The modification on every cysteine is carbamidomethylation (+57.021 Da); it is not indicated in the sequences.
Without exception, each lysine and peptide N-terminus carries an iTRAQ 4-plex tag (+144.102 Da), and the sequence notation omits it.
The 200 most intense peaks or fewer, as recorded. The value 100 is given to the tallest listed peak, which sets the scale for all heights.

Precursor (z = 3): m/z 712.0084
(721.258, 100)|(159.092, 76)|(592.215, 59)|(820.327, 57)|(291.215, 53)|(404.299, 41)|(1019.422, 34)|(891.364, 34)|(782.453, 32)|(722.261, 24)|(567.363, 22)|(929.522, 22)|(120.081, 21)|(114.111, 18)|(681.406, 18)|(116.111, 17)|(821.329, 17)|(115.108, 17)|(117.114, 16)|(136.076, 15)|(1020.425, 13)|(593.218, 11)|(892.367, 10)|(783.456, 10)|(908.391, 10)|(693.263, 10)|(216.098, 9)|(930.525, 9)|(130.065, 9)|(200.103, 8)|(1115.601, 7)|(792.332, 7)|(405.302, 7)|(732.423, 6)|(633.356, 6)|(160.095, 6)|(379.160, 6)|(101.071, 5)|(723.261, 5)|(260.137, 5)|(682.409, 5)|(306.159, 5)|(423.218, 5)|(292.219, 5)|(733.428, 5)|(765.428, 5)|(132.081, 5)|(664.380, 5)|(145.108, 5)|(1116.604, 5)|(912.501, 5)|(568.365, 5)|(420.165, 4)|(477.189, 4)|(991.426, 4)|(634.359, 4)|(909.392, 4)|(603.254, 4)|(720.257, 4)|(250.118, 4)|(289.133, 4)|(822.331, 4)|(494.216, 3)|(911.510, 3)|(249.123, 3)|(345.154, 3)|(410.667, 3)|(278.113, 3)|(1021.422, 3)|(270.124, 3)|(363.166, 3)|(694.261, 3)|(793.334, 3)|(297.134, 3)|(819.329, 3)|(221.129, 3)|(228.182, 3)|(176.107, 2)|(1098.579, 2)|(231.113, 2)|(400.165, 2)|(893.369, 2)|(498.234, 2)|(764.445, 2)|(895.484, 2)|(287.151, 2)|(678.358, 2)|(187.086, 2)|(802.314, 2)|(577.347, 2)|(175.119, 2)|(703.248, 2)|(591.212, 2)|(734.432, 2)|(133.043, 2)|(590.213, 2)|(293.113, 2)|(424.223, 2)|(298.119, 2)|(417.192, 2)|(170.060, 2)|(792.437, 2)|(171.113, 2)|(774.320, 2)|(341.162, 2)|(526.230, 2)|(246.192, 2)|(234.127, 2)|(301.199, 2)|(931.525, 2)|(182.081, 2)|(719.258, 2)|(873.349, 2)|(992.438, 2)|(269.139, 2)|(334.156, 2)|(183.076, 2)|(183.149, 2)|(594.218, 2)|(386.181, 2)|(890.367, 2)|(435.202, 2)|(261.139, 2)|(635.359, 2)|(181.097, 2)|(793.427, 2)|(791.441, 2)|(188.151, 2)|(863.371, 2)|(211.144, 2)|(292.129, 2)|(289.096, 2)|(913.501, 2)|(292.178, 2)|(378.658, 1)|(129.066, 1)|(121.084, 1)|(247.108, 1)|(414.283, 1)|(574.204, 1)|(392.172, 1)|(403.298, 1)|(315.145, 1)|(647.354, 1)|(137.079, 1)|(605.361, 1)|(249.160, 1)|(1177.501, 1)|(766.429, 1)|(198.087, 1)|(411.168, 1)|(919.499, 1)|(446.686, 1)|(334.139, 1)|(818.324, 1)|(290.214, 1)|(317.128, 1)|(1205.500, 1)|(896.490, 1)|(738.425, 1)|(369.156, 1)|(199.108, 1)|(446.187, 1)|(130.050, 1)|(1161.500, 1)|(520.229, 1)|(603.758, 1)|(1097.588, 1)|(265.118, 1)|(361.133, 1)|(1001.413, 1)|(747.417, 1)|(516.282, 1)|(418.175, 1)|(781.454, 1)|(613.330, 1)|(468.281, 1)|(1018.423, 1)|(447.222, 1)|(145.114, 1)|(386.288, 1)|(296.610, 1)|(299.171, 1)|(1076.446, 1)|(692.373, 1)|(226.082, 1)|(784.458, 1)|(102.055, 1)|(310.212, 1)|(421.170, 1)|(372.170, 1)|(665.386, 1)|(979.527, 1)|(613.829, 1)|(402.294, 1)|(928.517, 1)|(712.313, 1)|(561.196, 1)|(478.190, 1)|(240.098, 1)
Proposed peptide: DCGDEVAQWFTNYLK (very strong)
Mods: only the fixed ones
Molecular formula: C90[13C]6H140N22[15N]2O29S
Theoretical neutral mass: 2133.0081 Da
Bond coverage: 14 of 14
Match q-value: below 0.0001
Protein match: Mitochondrial amidoxime reducing component 2 (Mtarc2, Q922Q1)
Location: 159-173
Observed mass: 2133.003 Da
Order taken from the database: none
Identified fragments: 291.215 y1, 404.299 y2, 567.363 y3, 681.406 y4, 782.453 y5, 929.522 y6, 1115.601 y7, 260.137 b1, 420.165 b2, 477.189 b3, 592.215 b4, 721.258 b5, 820.327 b6, 891.364 b7, 1019.422 b8, 1205.500 b9, 386.288 y2-H2O, 664.380 y4-NH3, 764.445 y5-H2O, 765.428 y5-NH3, 911.510 y6-H2O, 912.501 y6-NH3, 1097.588 y7-H2O, 1098.579 y7-NH3, 613.330 y8-H2O++, 574.204 b4-H2O, 703.248 b5-H2O, 802.314 b6-H2O, 873.349 b7-H2O, 1001.413 b8-H2O, 392.172 a2, 693.263 a5, 792.332 a6, 863.371 a7, 991.426 a8, 1177.501 a9, 171.113 internal VA, 198.087 internal TN-H2O, 200.103 internal AQ, 216.098 internal TN, 221.129 internal FT-CO, 231.113 internal FT-H2O, 249.123 internal FT, 250.118 internal NY-CO, 278.113 internal NY, 287.151 internal QW-CO, 299.171 internal VAQ, 306.159 internal WF-CO, 315.145 internal QW, 334.156 internal WF, 345.154 internal FTN-H2O, 363.166 internal FTN, 379.160 internal TNY, 386.181 internal AQW, 417.192 internal WFT-H2O, 435.202 internal WFT, 526.230 internal FTNY, 101.071 Imm-Q, 102.055 Imm-E, 120.081 Imm-F, 133.043 Imm-C(cam), 136.076 Imm-Y, 159.092 Imm-W, 145.108 intact tag, 114.111 tag reporter, 115.108 tag reporter, 116.111 tag reporter, 117.114 tag reporter, 121.084 Imm-F 13C, 137.079 Imm-Y 13C, 160.095 Imm-W 13C, 261.139 b1 13C, 292.219 y1 13C, 405.302 y2 13C, 421.170 b2 13C, 478.190 b3 13C, 568.365 y3 13C, 593.218 b4 13C, 594.218 b4 13C2, 613.829 y8-H2O++ 13C, 665.386 y4-NH3 13C, 682.409 y4 13C, 694.261 a5 13C, 722.261 b5 13C, 723.261 b5 13C2, 766.429 y5-NH3 13C, 783.456 y5 13C, 784.458 y5 13C2, 793.334 a6 13C, 821.329 b6 13C, 822.331 b6 13C2, 892.367 b7 13C, 893.369 b7 13C2, 913.501 y6-NH3 13C, 930.525 y6 13C, 931.525 y6 13C2, 992.438 a8 13C, 1020.425 b8 13C, 1021.422 b8 13C2, 1116.604 y7 13C

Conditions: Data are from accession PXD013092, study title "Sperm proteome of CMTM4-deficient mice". The sample under study is from Mus musculus. Digestion enzyme: trypsin. Measurements were performed with Q Exactive as the instrument.